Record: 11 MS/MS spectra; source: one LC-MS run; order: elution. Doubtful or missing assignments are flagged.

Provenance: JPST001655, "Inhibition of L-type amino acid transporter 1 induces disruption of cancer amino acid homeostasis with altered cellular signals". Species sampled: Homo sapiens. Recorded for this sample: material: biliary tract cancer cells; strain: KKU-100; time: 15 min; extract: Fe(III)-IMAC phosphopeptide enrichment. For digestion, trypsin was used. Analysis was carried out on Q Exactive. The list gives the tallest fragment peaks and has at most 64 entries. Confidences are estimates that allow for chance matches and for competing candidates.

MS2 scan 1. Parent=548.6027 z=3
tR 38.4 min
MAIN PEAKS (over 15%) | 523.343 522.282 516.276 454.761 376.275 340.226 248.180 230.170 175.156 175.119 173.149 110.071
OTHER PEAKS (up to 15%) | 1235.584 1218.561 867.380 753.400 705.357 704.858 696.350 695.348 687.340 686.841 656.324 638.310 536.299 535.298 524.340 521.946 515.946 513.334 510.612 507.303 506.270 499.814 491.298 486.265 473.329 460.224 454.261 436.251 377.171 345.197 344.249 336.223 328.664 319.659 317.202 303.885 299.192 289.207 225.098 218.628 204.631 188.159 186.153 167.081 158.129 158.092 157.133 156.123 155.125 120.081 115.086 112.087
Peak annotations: 376.28 = y1+ +K[TMT6plex] | 523.34 = y2+ +F | 340.23 = y3++ +R | 454.76 = y5++ +ND | 317.20 = b1+ +[TMT6plex]-S | 454.26 = b2+ +H | 436.25 = b2-H2O+ | 218.63 = b2-H2O++ | 638.31 = b4-H3PO4+ | 319.66 = b4-H3PO4++ | 867.38 = b6-H3PO4+ | 289.21 = a1+ | 515.95 = p-H3PO4+++ | 110.07 = imm H | 112.09 = imm R-NH3 | 120.08 = imm F | 230.17 = whole tag | 516.28 = p-H3PO4+++ M+1
Leading candidate: [TMT6plex]-SHS[Phospho]DNDRFK[TMT6plex]
Match confidence: very high
Could also be: nothing close
Molecular formula: C61[13C]8H109N18[15N]2O24P | Precursor error: -0.5 ppm | Order not fixed by the main ion series: S3-D4, N5-D6

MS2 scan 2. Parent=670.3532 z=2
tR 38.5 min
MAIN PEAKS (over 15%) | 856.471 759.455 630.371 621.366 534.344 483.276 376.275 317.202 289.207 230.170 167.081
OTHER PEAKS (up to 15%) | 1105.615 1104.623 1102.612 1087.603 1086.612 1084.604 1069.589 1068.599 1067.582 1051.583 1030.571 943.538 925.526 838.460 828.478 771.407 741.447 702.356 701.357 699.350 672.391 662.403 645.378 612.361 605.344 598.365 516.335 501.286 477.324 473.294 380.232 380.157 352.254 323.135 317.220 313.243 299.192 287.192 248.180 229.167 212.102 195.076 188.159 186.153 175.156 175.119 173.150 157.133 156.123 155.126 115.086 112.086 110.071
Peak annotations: 376.28 = y1+ +K[TMT6plex] | 477.32 = y2+ +T | 534.34 = y3+ +G | 662.40 = y4+ +Q | 759.46 = y5+ +P | 380.23 = y5++ | 317.20 = b1+ +[TMT6plex]-S | 516.34 = y3-H2O+ | 645.38 = y4-NH3+ | 741.45 = y5-H2O+ | 828.48 = y6-H3PO4+ | 925.53 = y7-H3PO4+ | 483.28 = b3-H3PO4+ | 289.21 = a1+ | 621.37 = p-H3PO4++ | 230.17 = whole tag
Leading candidate: [TMT6plex]-SPS[Phospho]PQGTK[TMT6plex]
Match confidence: very high
Could also be: nothing close
Molecular formula: C49[13C]8H97N12[15N]2O20P | Precursor error: -2.4 ppm | Order not fixed by the main ion series: P2-S3

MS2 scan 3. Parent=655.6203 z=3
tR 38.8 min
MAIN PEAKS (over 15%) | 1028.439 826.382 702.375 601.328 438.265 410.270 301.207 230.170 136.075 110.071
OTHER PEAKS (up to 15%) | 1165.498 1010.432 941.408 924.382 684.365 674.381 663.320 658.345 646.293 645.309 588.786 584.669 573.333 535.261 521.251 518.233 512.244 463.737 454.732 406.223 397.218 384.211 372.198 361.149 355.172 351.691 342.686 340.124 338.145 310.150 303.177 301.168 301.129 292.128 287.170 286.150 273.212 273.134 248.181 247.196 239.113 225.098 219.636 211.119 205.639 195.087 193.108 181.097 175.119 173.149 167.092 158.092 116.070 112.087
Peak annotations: 175.12 = y1+ +R | 303.18 = y2+ +Q | 301.21 = b1+ +[TMT6plex]-A | 438.27 = b2+ +H | 219.64 = b2++ | 601.33 = b3+ +Y | 301.17 = b3++ | 702.38 = b4+ +T | 351.69 = b4++ | 463.74 = b6++ +HS | 521.25 = b7++ +D | 158.09 = y1-NH3+ | 286.15 = y2-NH3+ | 372.20 = y3-H3PO4+ | 535.26 = y4-H3PO4+ | 663.32 = y5-H3PO4+ | 826.38 = y6-H3PO4+ | 941.41 = y7-H3PO4+ | 1028.44 = y8-H3PO4+ | 1165.50 = y9-H3PO4+ | 684.37 = b4-H2O+ | 342.69 = b4-H2O++ | 454.73 = b6-H2O++ | 512.24 = b7-H2O++ | 273.21 = a1+ | 410.27 = a2+ | 573.33 = a3+ | 674.38 = a4+ | 211.12 = int. TH-CO | 225.10 = int. HS | 239.11 = int. TH | 273.13 = int. HY-CO | 292.13 = int. YQ | 301.13 = int. HY | 340.12 = int. HSD | 110.07 = imm H | 112.09 = imm R-NH3 | 136.08 = imm Y | 230.17 = whole tag
Leading candidate: [TMT6plex]-AHYTHSDYQYS[Phospho]QR
Match confidence: very high
Could also be: nothing close
Molecular formula: C80[13C]4H119N23[15N]O29P | Precursor error: -1.3 ppm | Order not fixed by the main ion series: H5-S6, Y8-S11

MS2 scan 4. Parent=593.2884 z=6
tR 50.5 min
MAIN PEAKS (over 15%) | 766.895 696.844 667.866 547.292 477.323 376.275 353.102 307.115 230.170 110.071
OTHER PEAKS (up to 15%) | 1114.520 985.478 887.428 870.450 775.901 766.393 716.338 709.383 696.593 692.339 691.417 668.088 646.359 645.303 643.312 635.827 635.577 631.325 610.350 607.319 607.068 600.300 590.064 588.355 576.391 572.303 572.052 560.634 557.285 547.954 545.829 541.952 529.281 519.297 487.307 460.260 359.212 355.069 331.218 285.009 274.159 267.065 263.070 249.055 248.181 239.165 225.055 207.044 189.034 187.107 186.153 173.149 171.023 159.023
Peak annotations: 376.28 = y1+ +K[TMT6plex] | 477.32 = y2+ +T | 239.17 = y2++ | 576.39 = y3+ +V | 691.42 = y4+ +D | 359.21 = b1+ +[TMT6plex]-E | 460.26 = b2+ +T | 547.29 = b3+ +S | 646.36 = b4+ +V | 545.83 = b6++ +SK[TMT6plex] | 610.35 = b7++ +E | 667.87 = b8++ +D | 529.28 = b3-H2O+ | 709.38 = b9-H3PO4++ | 766.90 = b10-H3PO4++ | 331.22 = a1+ | 519.30 = a3+ | 187.11 = int. SV | 487.31 = int. K[TMT6plex]E | 110.07 = imm H | 230.17 = whole tag
Leading candidate: [TMT6plex]-ETSVSK[TMT6plex]EDT[Phospho]DHEEK[TMT6plex]AS[Phospho]NEDVTK[TMT6plex]
Match confidence: very high
Could also be: nothing close
Molecular formula: C131[13C]16H242N32[15N]4O60P2 | Precursor error: -0.5 ppm | Order not fixed by the main ion series: S5-K6, T9-E18

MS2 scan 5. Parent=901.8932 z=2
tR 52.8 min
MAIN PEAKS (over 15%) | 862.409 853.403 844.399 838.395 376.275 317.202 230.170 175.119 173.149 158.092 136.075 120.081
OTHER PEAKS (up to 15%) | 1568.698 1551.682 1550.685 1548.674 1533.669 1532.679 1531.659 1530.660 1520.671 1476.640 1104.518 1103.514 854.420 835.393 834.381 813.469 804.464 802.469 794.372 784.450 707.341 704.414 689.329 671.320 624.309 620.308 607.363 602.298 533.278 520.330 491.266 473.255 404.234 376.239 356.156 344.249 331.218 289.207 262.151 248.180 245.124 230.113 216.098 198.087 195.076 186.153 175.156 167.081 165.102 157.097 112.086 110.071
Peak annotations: 175.12 = y1+ +R | 262.15 = y2+ +S | 624.31 = y5+ +SFQ | 317.20 = b1+ +[TMT6plex]-S | 404.23 = b2+ +S | 491.27 = b3+ +S | 620.31 = b4+ +E | 707.34 = b5+ +S | 158.09 = y1-NH3+ | 245.12 = y2-NH3+ | 473.26 = b3-H2O+ | 602.30 = b4-H2O+ | 689.33 = b5-H2O+ | 289.21 = a1+ | 376.24 = a2+ | 112.09 = imm R-NH3 | 120.08 = imm F | 136.08 = imm Y | 230.17 = whole tag
Leading candidate: [TMT6plex]-SSSESYT[Phospho]QSFQSR
Match confidence: moderate
Could also be: [TMT6plex]-SSSESY[Phospho]TQSFQSR (very low); [TMT6plex]-SSSES[Phospho]YTQSFQSR (very low)
Localization is not certain.

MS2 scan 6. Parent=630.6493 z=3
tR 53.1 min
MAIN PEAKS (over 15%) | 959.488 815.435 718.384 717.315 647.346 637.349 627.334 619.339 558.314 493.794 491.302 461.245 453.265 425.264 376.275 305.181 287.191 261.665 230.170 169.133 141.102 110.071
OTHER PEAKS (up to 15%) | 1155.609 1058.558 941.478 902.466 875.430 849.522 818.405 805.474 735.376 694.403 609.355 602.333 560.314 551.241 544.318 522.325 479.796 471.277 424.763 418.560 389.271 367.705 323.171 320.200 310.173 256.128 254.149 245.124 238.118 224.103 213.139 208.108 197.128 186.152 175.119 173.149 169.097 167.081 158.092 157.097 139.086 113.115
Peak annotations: 175.12 = y1+ +R | 461.25 = y4+ +AQS | 560.31 = y5+ +V | 647.35 = y6+ +S | 718.38 = y7+ +A | 815.44 = y8+ +P | 902.47 = y9+ +S | 959.49 = y10+ +G | 1058.56 = y11+ +V | 1155.61 = y12+ +P | 287.19 = b1+ +[TMT6plex]-G | 551.24 = b3+ +PS[Phospho] | 158.09 = y1-NH3+ | 245.12 = y2-NH3+ | 941.48 = y10-H2O+ | 453.27 = b3-H3PO4+ | 637.35 = b5-H3PO4+ | 717.32 = b5-H2O+ | 238.12 = int. SPA-H2O | 254.15 = int. PVG | 256.13 = int. SPA | 230.17 = whole tag
Leading candidate: [TMT6plex]-GPS[Phospho]PSPVGSPASVAQSR
Match confidence: high
Could also be: [TMT6plex]-GPSPS[Phospho]PVGSPASVAQSR (very low)
Localization is not certain.
Molecular formula: C74[13C]4H130N22[15N]O29P | Precursor error: +0.7 ppm | Order not fixed by the main ion series: P2-S3, P4-S5, A14-S16

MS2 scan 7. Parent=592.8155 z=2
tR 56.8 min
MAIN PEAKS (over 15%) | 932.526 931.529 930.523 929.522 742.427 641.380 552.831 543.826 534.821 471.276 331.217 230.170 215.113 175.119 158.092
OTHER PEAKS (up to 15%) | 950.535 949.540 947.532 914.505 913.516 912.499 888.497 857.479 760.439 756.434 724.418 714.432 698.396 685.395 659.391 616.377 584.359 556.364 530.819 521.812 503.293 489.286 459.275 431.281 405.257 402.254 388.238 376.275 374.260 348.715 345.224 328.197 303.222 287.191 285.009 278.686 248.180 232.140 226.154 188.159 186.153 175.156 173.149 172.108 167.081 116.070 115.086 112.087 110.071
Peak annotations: 175.12 = y1+ +R | 232.14 = y2+ +G | 345.22 = y3+ +L | 503.29 = y5+ +GT | 616.38 = y6+ +I | 331.22 = b1+ +[TMT6plex]-T | 402.25 = b2+ +A | 158.09 = y1-NH3+ | 215.11 = y2-NH3+ | 328.20 = y3-NH3+ | 685.40 = y7-H3PO4+ | 756.43 = y8-H3PO4+ | 471.28 = b3-H3PO4+ | 584.36 = b4-H3PO4+ | 641.38 = b5-H3PO4+ | 742.43 = b6-H3PO4+ | 303.22 = a1+ | 374.26 = a2+ | 543.83 = p-H3PO4++ | 112.09 = imm R-NH3 | 230.17 = whole tag
Leading candidate: [TMT6plex]-TAS[Phospho]IGTLGR
Match confidence: very high
Could also be: nothing close
Molecular formula: C44[13C]4H87N13[15N]O18P | Precursor error: -0.0 ppm | Order not fixed by the main ion series: G5-T6

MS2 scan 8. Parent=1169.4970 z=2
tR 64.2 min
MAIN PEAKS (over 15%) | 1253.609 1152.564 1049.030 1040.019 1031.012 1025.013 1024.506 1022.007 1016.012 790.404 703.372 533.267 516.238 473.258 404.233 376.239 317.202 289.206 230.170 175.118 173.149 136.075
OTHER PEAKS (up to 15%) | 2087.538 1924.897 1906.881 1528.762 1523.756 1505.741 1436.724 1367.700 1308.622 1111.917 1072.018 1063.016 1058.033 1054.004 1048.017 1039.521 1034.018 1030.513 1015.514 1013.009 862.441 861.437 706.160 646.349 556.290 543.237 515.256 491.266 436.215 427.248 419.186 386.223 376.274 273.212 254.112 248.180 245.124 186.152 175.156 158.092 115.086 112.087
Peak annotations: 175.12 = y1+ +R | 436.22 = y4+ +SSS | 533.27 = y5+ +P | 646.35 = y6+ +I | 703.37 = y7+ +G | 790.40 = y8+ +S | 861.44 = y9+ +A | 1024.51 = y10+ +Y | 1152.56 = y12+ +GA | 1253.61 = y13+ +T | 317.20 = b1+ +[TMT6plex]-S | 404.23 = b2+ +S | 491.27 = b3+ +S | 158.09 = y1-NH3+ | 245.12 = y2-NH3+ | 419.19 = y4-NH3+ | 515.26 = y5-H2O+ | 516.24 = y5-NH3+ | 386.22 = b2-H2O+ | 473.26 = b3-H2O+ | 289.21 = a1+ | 376.24 = a2+ | 112.09 = imm R-NH3 | 136.08 = imm Y | 230.17 = whole tag
Leading candidate: [TMT6plex]-SSSM[Oxidation]S[Phospho]S[Phospho]LTGAYASGIPSSSR
Match confidence: moderate
Could also be: [TMT6plex]-SSS[Phospho]M[Oxidation]SS[Phospho]LTGAYASGIPSSSR (very low); [TMT6plex]-SSS[Phospho]M[Oxidation]S[Phospho]SLTGAYASGIPSSSR (very low)
Localization is not certain.

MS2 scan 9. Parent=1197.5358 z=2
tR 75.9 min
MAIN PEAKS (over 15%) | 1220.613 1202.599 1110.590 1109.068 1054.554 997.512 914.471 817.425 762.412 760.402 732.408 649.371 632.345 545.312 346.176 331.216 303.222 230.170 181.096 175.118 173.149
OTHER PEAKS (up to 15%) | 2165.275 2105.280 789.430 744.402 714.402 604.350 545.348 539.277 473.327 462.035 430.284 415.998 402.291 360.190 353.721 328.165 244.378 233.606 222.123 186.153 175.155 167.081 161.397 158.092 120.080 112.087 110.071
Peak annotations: 175.12 = y1+ +R | 762.41 = y6+ | 331.22 = b1+ +[TMT6plex]-T | 430.28 = b2+ +V | 545.31 = b3+ +D | 632.35 = b4+ +S | 760.40 = b5+ +Q | 817.43 = b6+ +G | 914.47 = b7+ +P | 158.09 = y1-NH3+ | 744.40 = y6-H2O+ | 997.51 = b8-H3PO4+ | 303.22 = a1+ | 402.29 = a2+ | 604.35 = a4+ | 732.41 = a5+ | 789.43 = a6+ | 328.17 = int. PTF-H2O | 346.18 = int. PTF | 112.09 = imm R-NH3 | 120.08 = imm F | 230.17 = whole tag
Leading candidate: [TMT6plex]-TVDSQGPT[Phospho]PVC[Carbamidomethyl]T[Phospho]PTFLER
Match confidence: high
Could also be: nothing close
Molecular formula: C94[13C]4H159N24[15N]O38P2S | Precursor error: -0.3 ppm | Order not fixed by the main ion series: T8-T12, P13-E17

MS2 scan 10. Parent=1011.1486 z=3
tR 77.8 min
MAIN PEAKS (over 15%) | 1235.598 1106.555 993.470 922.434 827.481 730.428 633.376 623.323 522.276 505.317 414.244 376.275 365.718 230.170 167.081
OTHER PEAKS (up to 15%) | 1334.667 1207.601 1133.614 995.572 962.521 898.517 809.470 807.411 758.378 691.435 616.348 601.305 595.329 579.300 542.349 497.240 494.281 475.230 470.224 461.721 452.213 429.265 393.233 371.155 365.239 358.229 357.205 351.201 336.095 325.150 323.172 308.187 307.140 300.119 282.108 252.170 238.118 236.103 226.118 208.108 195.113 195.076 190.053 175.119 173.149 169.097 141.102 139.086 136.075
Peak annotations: 376.28 = y1+ +K[TMT6plex] | 505.32 = y2+ +E | 633.38 = y3+ +Q | 730.43 = y4+ +P | 365.72 = y4++ | 827.48 = y5+ +P | 414.24 = y5++ | 898.52 = y6+ +A | 995.57 = y7+ +P | 393.23 = b1+ +[TMT6plex]-Y | 522.28 = b2+ +E | 623.32 = b3+ +T | 807.41 = b5+ +PS | 922.43 = b6+ +D | 993.47 = b7+ +A | 1106.56 = b8+ +I | 1235.60 = b9+ +E | 1334.67 = b10+ +V | 616.35 = y3-NH3+ | 308.19 = y3-H2O++ | 357.21 = y4-NH3++ | 809.47 = y5-H2O+ | 365.24 = a1+ | 494.28 = a2+ | 595.33 = a3+ | 1207.60 = a9+ | 141.10 = int. PA-CO | 169.10 = int. PA | 195.11 = int. PP | 226.12 = int. PQ | 282.11 = int. PSD-H2O | 300.12 = int. PSD | 323.17 = int. PPQ | 336.10 = int. S[Phospho]PA | 371.16 = int. PSDA | 452.21 = int. PPQE | 136.08 = imm Y | 230.17 = whole tag
Leading candidate: [TMT6plex]-YETPSDAIEVIS[Phospho]PASS[Phospho]PAPPQEK[TMT6plex]
Match confidence: low
Could also be: [TMT6plex]-YETPSDAIEVISPAS[Phospho]S[Phospho]PAPPQEK[TMT6plex] (very low); [TMT6plex]-YETPSDAIEVIS[Phospho]PAS[Phospho]SPAPPQEK[TMT6plex] (very low)
Localization is not certain.

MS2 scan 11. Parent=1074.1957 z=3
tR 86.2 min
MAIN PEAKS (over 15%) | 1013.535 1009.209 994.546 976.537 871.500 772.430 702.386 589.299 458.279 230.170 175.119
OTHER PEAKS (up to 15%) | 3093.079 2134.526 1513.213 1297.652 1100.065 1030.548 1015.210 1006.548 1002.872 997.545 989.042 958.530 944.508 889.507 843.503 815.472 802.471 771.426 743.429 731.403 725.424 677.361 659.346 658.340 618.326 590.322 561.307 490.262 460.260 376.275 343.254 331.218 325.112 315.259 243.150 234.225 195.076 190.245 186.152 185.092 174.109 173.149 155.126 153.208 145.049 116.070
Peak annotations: 175.12 = y1+ +R | 490.26 = y4+ +TVD | 618.33 = y5+ +Q | 731.40 = y6+ +I | 1030.55 = y9+ +GEI | 331.22 = b1+ +[TMT6plex]-T | 460.26 = b2+ +E | 589.30 = b3+ +E | 702.39 = b4+ +L | 815.47 = b5+ +I | 944.51 = b6+ +E | 1006.55 = y16-H3PO4++ | 1013.54 = b7-H3PO4+ | 561.31 = a3+ | 230.17 = whole tag
Leading candidate: [TMT6plex]-TEELIES[Phospho]PK[TMT6plex]LES[Phospho]SEGEIIQTVDR
Match confidence: low
Could also be: [TMT6plex]-TEELIES[Phospho]PK[TMT6plex]LESS[Phospho]EGEIIQTVDR (very low); [TMT6plex]-TEELIESPK[TMT6plex]LES[Phospho]S[Phospho]EGEIIQTVDR (very low)
Localization is not certain.